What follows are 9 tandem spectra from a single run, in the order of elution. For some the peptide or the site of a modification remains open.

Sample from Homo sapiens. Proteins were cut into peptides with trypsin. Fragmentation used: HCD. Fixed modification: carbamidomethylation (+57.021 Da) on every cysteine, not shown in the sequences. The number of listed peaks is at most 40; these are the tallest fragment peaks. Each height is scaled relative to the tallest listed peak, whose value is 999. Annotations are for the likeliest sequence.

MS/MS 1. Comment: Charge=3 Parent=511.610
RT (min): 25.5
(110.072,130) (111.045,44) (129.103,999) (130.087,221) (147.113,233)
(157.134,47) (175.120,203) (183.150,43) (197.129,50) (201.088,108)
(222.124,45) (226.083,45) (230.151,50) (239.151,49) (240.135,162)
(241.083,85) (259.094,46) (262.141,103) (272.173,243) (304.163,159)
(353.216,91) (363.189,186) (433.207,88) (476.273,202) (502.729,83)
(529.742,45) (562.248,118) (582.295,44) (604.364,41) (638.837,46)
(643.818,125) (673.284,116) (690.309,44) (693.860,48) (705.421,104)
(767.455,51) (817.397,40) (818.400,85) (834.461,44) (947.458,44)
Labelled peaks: 147.113 -> y1, 262.141 -> y2, 363.189 -> y3, 476.273 -> y4, 604.364 -> y5, 705.421 -> y6, 353.216 -> y6 2+, 834.461 -> y7, 582.295 -> y10 2+, 638.837 -> y11 2+, 693.860 -> b12 2+, 129.103 -> y1-H2O, 130.087 -> y1-NH3, 239.151 -> b2-H2O, 240.135 -> b2-NH3
Possible peptides:
  KQLAEEETKITDK 99%
From protein: E3 ubiquitin-protein ligase HUWE1 (HUWE1, Q7Z6Z7)
Neutral mass: 1531.808 Da

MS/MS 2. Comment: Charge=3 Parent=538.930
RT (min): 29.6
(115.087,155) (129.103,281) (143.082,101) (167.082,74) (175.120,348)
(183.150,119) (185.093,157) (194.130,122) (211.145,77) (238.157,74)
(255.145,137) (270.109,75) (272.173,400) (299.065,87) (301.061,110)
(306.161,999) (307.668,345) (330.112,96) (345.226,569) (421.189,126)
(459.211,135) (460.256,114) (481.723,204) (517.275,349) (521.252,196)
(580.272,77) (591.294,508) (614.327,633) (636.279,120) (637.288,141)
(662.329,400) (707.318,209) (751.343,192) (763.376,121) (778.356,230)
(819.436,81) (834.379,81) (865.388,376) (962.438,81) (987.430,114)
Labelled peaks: 175.120 -> y1, 345.226 -> y3, 460.256 -> y4, 517.275 -> y5, 614.327 -> y6, 307.668 -> y6 2+, 143.082 -> b2, 115.087 -> a2, 270.109 -> int(PGD)
Possible peptides:
  AAQDIKDEEPGDLGR selected as M+1 85%
From protein: Death-inducer obliterator 1 (DIDO1, Q9BTC0)
Neutral mass: 1613.768 Da (M+1 peak)

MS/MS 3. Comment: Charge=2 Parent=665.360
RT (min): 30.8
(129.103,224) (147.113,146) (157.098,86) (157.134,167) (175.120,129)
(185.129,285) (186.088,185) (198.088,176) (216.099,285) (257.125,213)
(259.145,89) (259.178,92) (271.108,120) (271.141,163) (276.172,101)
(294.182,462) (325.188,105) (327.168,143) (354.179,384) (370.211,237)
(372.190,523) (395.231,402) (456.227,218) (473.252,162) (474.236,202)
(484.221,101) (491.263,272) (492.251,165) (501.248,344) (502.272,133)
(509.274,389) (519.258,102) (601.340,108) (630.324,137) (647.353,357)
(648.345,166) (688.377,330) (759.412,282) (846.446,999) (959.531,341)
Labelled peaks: 175.120 -> y1, 502.272 -> y4, 601.340 -> y5, 688.377 -> y6, 759.412 -> y7, 846.446 -> y8, 959.531 -> y9, 185.129 -> b2, 157.134 -> a2
Possible peptides:
  IAGQ[+0.9840]ISASVAQQR 55%
  IAGQISASVAQQR selected as M+1 45%
Deamidation and a 13C precursor both add about 1 Da.
From protein: E3 ubiquitin-protein ligase MYCBP2 (MYCBP2, O75592)
Neutral mass: 1328.705 Da

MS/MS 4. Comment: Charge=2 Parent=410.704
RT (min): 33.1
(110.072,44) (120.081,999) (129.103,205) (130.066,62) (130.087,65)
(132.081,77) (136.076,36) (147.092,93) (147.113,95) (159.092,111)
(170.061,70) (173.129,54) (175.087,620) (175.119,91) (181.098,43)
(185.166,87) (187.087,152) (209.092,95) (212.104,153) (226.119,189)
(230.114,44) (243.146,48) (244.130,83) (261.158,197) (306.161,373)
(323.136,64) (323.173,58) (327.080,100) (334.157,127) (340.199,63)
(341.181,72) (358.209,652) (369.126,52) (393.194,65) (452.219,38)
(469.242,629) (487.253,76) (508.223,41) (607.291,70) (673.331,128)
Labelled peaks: 147.113 -> y1, 261.158 -> y2, 358.209 -> y3, 487.253 -> y4, 244.130 -> y4 2+, 673.331 -> y5, 334.157 -> b2, 129.103 -> y1-H2O, 130.087 -> y1-NH3, 243.146 -> y2-H2O, 340.199 -> y3-H2O, 341.181 -> y3-NH3, 469.242 -> y4-H2O, 306.161 -> a2, 212.104 -> int(PN), 120.081 -> imm. F, 159.092 -> imm. W
Possible peptides:
  FWEPNK 99%
From protein: Histone-lysine N-methyltransferase 2A (KMT2A, Q03164)
Neutral mass: 819.393 Da

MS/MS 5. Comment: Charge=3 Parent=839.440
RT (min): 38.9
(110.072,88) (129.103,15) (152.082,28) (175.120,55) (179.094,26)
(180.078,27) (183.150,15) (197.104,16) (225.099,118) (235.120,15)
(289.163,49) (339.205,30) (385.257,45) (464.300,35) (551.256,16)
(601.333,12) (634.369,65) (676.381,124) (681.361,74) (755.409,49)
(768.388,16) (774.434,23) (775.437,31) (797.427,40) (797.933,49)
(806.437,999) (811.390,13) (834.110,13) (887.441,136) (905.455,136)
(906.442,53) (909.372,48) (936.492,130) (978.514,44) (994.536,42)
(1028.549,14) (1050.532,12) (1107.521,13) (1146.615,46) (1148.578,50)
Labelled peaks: 175.120 -> y1, 634.369 -> y6, 936.492 -> y10, 1148.578 -> y12, 806.437 -> y16 2+, 1146.615 -> y22 2+, 225.099 -> b2, 905.455 -> b8, 774.434 -> y8-H2O, 797.427 -> y16-H2O 2+, 797.933 -> y16-NH3 2+, 887.441 -> b8-H2O, 197.104 -> a2, 339.205 -> int(PIQ), 464.300 -> int(PPLR), 676.381 -> int(PPLRPD), 681.361 -> int(PIQNLD), 110.072 -> imm. H
Possible peptides:
  HSPIQNLDPPLRPDSGSAPPPAPR 90%
From protein: Histone-lysine N-methyltransferase 2B (KMT2B, Q9UMN6)
Neutral mass: 2515.298 Da

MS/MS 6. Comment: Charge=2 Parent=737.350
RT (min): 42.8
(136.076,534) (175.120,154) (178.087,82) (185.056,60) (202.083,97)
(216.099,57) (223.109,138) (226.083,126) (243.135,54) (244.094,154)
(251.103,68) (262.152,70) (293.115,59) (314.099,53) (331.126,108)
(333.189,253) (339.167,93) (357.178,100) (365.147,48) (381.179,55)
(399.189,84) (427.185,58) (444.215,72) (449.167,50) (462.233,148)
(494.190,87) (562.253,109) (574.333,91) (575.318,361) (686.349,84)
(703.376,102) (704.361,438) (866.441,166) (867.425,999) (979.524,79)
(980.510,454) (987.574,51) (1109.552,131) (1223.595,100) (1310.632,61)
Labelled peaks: 175.120 -> y1, 262.152 -> y2, 333.189 -> y3, 462.233 -> y4, 575.318 -> y5, 704.361 -> y6, 867.425 -> y7, 980.510 -> y8, 1109.552 -> y9, 1223.595 -> y10, 1310.632 -> y11, 251.103 -> b2, 365.147 -> b3, 494.190 -> b4, 686.349 -> y6-H2O, 223.109 -> a2, 202.083 -> int(SN), 216.099 -> int(NE-CO), 226.083 -> int(NE-H2O), 243.135 -> int(EL), 244.094 -> int(NE), 293.115 -> int(YE), 331.126 -> int(SNE), 339.167 -> int(NEL-H2O), 357.178 -> int(NEL), 136.076 -> imm. Y
Possible peptides:
  YSNELYELQ[+0.9840]ASR 99%
From protein: Host cell factor 2 (HCFC2, Q9Y5Z7)
Neutral mass: 1472.685 Da

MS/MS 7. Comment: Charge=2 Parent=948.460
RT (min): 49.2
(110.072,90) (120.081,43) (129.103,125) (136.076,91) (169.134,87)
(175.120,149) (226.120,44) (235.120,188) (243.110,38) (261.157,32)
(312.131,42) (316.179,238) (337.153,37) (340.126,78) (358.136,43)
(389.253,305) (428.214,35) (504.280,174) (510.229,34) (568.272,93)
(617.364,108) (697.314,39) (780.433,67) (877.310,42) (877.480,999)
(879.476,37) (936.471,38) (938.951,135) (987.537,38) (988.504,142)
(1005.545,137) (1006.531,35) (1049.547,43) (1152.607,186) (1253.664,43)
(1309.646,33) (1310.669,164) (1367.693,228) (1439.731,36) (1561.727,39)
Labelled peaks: 175.120 -> y1, 389.253 -> y3, 504.280 -> y4, 617.364 -> y5, 780.433 -> y6, 877.480 -> y7, 1005.545 -> y8, 1152.607 -> y9, 1253.664 -> y10, 1310.669 -> y11, 1367.693 -> y12, 987.537 -> y8-H2O, 988.504 -> y8-NH3, 510.229 -> b7-H2O, 226.120 -> int(QP), 243.110 -> int(GGGA), 120.081 -> imm. F, 136.076 -> imm. Y
Possible peptides:
  VADGGGAGGTFQPYLDTLR selected as M+1 90%
From protein: Signal recognition particle receptor subunit beta (SRPRB, Q9Y5M8)
Neutral mass: 1894.905 Da (M+1 peak)

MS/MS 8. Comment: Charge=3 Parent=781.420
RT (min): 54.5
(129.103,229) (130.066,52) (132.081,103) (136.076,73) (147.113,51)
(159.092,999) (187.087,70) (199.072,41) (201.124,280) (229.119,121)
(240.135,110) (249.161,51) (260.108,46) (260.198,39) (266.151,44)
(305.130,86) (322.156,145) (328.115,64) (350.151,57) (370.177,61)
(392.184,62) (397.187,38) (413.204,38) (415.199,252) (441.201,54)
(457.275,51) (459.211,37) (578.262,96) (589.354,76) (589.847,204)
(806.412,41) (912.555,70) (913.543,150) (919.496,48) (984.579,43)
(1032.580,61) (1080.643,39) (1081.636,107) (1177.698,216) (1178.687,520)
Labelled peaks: 147.113 -> y1, 260.198 -> y2, 913.543 -> y8, 457.275 -> y8 2+, 984.579 -> y9, 1081.636 -> y10, 1178.687 -> y11, 589.847 -> y11 2+, 229.119 -> b2, 415.199 -> b3, 578.262 -> b4, 129.103 -> y1-H2O, 397.187 -> b3-H2O, 201.124 -> a2, 266.151 -> int(PPA), 322.156 -> int(WY-CO), 350.151 -> int(WY), 392.184 -> int(YLD), 413.204 -> int(PSQ[+0.9840]V), 459.211 -> int(LDTE), 136.076 -> imm. Y, 159.092 -> imm. W
Possible peptides:
  DLWYLDTEKPPAPSQ[+0.9840]VQLIK 45%
  DLWYLDTEKPPAPSQVQ[+0.9840]LIK 45%
Positional isomers that this scan does not fully resolve.
From protein: Host cell factor 2 (HCFC2, Q9Y5Z7)
Neutral mass: 2341.238 Da

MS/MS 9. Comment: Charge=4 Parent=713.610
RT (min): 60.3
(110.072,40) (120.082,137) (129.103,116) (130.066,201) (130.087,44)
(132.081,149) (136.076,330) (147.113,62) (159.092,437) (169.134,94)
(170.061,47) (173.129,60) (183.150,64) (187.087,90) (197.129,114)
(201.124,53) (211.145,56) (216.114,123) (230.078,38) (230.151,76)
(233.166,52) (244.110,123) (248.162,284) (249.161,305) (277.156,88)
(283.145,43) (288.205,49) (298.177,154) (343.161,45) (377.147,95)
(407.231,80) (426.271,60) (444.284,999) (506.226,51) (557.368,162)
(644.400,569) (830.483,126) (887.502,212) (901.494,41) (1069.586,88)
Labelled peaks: 147.113 -> y1, 248.162 -> y2, 444.284 -> y4, 557.368 -> y5, 644.400 -> y6, 830.483 -> y7, 887.502 -> y8, 277.156 -> b2, 506.226 -> b4, 129.103 -> y1-H2O, 130.087 -> y1-NH3, 230.151 -> y2-H2O, 426.271 -> y4-H2O, 407.231 -> y7-NH3 2+, 249.161 -> a2, 169.134 -> int(PV-CO), 173.129 -> int(SI-CO), 183.150 -> int(IP-CO), 197.129 -> int(PV), 201.124 -> int(SI), 211.145 -> int(IP), 216.114 -> int(GW-CO), 230.078 -> int(ND), 244.110 -> int(GW), 298.177 -> int(SIP), 343.161 -> int(LND), 377.147 -> int(NDF), 110.072 -> imm. H, 120.082 -> imm. F, 136.076 -> imm. Y, 159.092 -> imm. W
Possible peptides:
  YLNDFYELELQHGSGVVGWSIPVTK 90%
From protein: Host cell factor 2 (HCFC2, Q9Y5Z7)
Neutral mass: 2850.411 Da